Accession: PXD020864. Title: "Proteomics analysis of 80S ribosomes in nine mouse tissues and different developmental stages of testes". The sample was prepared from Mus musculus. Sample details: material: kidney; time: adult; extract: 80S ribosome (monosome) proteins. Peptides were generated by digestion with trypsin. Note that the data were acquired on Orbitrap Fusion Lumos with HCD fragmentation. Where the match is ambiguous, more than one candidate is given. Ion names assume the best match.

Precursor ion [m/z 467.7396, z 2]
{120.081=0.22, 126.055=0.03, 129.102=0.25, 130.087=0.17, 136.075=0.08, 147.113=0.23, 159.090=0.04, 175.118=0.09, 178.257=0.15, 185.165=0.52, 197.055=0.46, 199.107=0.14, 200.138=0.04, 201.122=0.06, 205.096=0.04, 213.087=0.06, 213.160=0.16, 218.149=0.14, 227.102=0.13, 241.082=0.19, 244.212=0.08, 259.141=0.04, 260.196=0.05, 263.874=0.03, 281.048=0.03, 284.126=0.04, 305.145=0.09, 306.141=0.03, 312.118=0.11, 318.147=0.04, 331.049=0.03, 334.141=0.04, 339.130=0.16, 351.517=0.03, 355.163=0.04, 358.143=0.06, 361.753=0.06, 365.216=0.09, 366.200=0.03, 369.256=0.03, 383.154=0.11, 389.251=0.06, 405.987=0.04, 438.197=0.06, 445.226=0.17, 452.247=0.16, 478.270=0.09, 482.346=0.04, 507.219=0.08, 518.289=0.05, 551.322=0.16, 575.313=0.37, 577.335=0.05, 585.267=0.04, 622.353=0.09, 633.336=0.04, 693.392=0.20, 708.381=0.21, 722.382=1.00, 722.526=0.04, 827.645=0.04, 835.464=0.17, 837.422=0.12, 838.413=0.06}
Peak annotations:
- y1 +K, 147.113
- y2 +L, 260.196
- y4 +SM, 478.270
- y5 +V, 577.335
- y6 +M, 708.381
- y7 +E, 837.422
- b2 +PE, 227.102
- b3 +M, 358.143
- y1-H2O, 129.102
- y1-NH3, 130.087
- a2, 199.107
Interpretation: PEMVSMLK
Match confidence: firm, 99%
Modified residues: none
Calculated mass: 933.4664 Da
Bonds covered: 6 of 7
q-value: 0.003
Protein: Glutaryl-CoA dehydrogenase, mitochondrial (Gcdh, Q60759)